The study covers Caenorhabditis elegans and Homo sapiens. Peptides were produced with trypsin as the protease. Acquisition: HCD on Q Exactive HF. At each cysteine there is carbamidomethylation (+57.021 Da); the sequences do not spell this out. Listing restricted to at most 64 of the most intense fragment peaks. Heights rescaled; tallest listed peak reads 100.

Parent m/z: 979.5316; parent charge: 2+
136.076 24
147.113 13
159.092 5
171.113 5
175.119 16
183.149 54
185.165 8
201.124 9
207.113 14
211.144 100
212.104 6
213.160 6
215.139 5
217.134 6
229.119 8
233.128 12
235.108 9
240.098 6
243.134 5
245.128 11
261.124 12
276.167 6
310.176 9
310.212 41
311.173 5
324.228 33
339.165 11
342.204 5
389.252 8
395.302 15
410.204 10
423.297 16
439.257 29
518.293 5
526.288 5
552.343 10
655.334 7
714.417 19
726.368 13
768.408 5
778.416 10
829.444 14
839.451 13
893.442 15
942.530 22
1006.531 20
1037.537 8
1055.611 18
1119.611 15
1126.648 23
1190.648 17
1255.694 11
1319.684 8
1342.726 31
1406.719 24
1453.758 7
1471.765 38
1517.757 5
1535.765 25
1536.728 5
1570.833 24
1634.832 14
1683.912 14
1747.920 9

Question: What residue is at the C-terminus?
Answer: Arginine (R).

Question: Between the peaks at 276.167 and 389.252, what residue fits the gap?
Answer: For a gap of 113.085, the match is leucine or isoleucine (L/I), with residue mass 113.084.

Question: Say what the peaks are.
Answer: 175.119 -> y1, 183.149 -> a2, 185.165 -> internal LV-28, 201.124 -> internal VE-28, 211.144 -> b2, 213.160 -> internal LV, 215.139 -> internal LT, 229.119 -> internal VE, 243.134 -> internal IE, 276.167 -> y2, 310.212 -> internal PLV, 324.228 -> b3, 342.204 -> internal LVE, 389.252 -> y3, 395.302 -> a4, 423.297 -> b4, 439.257 -> internal PLVE, 518.293 -> y4, 526.288 -> internal PLVES, 552.343 -> b5, 655.334 -> internal PLVESE, 714.417 -> y6-64, 768.408 -> b7, 778.416 -> y6, 829.444 -> y7-64, 839.451 -> b8, 893.442 -> y7, 942.530 -> y8-64, 1006.531 -> y8, 1055.611 -> y9-64, 1119.611 -> y9, 1126.648 -> y10-64, 1190.648 -> y10, 1255.694 -> y11-64, 1319.684 -> y11, 1342.726 -> y12-64, 1406.719 -> y12, 1471.765 -> y13-64, 1517.757 -> y13-18, 1535.765 -> y13, 1570.833 -> y14-64, 1634.832 -> y14, 1683.912 -> y15-64, 1747.920 -> y15

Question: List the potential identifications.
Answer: IPLVESEAIIDM[+15.9949]IELTR (confidence 99%)